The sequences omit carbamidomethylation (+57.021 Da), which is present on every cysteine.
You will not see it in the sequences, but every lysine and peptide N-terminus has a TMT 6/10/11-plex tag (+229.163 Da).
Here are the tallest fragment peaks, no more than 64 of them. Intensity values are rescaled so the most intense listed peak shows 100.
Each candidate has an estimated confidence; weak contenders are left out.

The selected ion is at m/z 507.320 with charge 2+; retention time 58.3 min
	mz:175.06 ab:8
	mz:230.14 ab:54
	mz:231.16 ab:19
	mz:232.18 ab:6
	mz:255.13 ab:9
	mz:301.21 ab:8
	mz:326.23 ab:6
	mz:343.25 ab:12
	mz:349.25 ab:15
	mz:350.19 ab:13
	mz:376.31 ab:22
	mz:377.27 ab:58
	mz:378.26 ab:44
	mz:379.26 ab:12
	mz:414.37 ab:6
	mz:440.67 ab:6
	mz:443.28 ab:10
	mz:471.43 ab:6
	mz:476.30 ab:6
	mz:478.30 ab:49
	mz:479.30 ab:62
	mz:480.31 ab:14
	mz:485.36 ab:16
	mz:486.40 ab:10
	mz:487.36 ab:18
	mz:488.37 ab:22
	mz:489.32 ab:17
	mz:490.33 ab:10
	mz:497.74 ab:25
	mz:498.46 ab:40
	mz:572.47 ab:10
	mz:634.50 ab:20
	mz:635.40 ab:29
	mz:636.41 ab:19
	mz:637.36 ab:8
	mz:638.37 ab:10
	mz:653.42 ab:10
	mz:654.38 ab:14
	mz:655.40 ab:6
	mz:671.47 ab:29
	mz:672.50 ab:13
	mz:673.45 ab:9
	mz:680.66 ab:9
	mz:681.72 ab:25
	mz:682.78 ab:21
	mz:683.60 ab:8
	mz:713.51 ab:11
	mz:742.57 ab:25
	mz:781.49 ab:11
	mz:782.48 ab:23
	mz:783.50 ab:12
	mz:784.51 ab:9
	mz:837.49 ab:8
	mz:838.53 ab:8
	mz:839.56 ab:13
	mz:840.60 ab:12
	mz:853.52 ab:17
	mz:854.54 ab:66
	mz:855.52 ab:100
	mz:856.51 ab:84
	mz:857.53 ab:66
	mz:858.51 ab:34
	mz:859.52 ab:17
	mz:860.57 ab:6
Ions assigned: {"175.06": "y1+ +R", "343.25": "y3+ +AP", "713.51": "y7+", "301.21": "b1+ +A", "572.47": "b4+ +GTI", "671.47": "b5+ +V", "742.57": "b6+ +A", "839.56": "b7+ +P", "255.13": "y2-NH3+", "326.23": "y3-NH3+", "638.37": "y6-H2O+", "653.42": "b5-H2O+", "498.46": "precursor-H2O++", "672.50": "b5+ isotope"}
Best match: AGTIVAPR, likely, 65% or AGLVTPAR, unlikely, 20%
Observed mass: 1012.625 Da

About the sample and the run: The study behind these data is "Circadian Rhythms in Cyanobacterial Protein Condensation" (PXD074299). Species of origin: Synechococcus elongatus PCC 7942 = FACHB-805. The sample: strain: PCC 7942; time: dusk; extract: insoluble pellet fraction. The sample was digested using trypsin. How were the spectra acquired? On Orbitrap Fusion Lumos, using CID. Low-resolution MS/MS; allow 0.5 m/z on fragment masses.